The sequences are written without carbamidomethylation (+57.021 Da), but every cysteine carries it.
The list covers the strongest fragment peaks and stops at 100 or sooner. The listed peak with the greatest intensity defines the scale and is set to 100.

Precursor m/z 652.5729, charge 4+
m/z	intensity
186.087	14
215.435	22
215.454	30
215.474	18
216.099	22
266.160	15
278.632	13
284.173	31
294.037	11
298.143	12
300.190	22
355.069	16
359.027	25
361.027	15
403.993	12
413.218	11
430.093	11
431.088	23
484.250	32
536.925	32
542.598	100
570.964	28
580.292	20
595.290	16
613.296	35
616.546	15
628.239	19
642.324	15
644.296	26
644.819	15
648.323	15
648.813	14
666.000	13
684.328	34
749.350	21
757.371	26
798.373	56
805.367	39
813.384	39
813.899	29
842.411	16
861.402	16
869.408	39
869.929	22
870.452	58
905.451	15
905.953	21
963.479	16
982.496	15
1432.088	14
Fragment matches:
  186.087 internal AN
  266.160 y2-H2O
  284.173 y2
  298.143 y5-H2O^2
  413.218 y3
  484.250 y4
  542.598 b13^3
  580.292 b14^3
  595.290 y5-H2O
  613.296 y5
  628.239 internal PYHDD
  644.296 b5
  648.323 prec-NH3^4
  684.328 y6
  757.371 b6
  798.373 y7
  805.367 y14^2
  813.384 b13^2
  869.408 y8
  869.929 b14^2
  870.452 b7
  905.451 b15^2
  905.953 b15^2 isotope
  982.496 y9
Peptide: KEQEELLKPYHDDLANAEAEHK (99%)
Modifications: none
Calculated monoisotopic mass: 2606.2613 Da
Share of listed intensity explained: 59%
Source protein: Eisosome protein 1 (EIS1, Q05050)
Observed mass: 2606.262 Da

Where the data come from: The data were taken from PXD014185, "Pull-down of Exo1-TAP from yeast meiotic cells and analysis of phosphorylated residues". Origin (species): Saccharomyces cerevisiae. Conditions of this sample: strain: VBD2070; material: meiotic cells; genotype: ndt80 deletion, Exo1-TAP, inducible CDC5; treatment: CDC5 induction; time: 8 h 15 min in meiosis (1 h 15 min after CDC5 induction); medium: sporulation medium; extract: Exo1-TAP pull-down, excised gel band. The peptides come from proteins digested with trypsin. The instrument in this experiment was Q Exactive HF-X; ions were fragmented by HCD.